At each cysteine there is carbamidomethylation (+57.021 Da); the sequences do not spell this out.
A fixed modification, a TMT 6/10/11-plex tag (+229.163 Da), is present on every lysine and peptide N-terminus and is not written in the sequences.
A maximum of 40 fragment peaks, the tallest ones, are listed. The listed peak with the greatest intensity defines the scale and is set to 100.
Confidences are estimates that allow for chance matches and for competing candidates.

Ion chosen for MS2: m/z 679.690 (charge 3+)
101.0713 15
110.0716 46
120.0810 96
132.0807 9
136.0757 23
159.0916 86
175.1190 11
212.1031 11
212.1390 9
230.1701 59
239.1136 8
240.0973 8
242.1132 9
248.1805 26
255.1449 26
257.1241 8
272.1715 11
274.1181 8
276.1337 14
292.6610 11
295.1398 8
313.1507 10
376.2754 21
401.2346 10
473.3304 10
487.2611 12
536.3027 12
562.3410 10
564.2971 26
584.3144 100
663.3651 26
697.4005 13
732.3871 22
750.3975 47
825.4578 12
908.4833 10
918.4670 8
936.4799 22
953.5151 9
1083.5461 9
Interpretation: NGYVSWYQLIPGSAPR
Probability: 90%
Also possible: -
PTMs: only the fixed ones
Formula: C92[13C]4H142N23[15N]O25
Theoretical neutral mass: 2036.0683 Da
Share of listed intensity explained: 65%
Backbone bonds with an ion: 10 of 15
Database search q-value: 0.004
Measured neutral mass: 2036.048 Da
Specificity: one end was not made by the enzyme
Residues whose order the peaks leave open: N1-G2, Y7-L9, G12-A14
Annotation: imm(Q) 101.0713, imm(Y) 136.0757, imm(W) 159.0916, y1 175.1190, whole tag 230.1701, internal-PGS 242.1132, y2-NH3 255.1449, y2 272.1715, internal-SW 274.1181, y6²⁺ 292.6610, internal-PGSA 313.1507, b2 401.2346, y5 487.2611, a3 536.3027, b3 564.2971, y6 584.3144, b4 663.3651, y7 697.4005, b5-H2O 732.3871, b5 750.3975, a6 908.4833, b6-H2O 918.4670, b6 936.4799

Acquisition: The sample under study is from Bos taurus. Conditions of this sample: material: serum. The sample was digested using trypsin. Measurements were performed with Q Exactive as the instrument.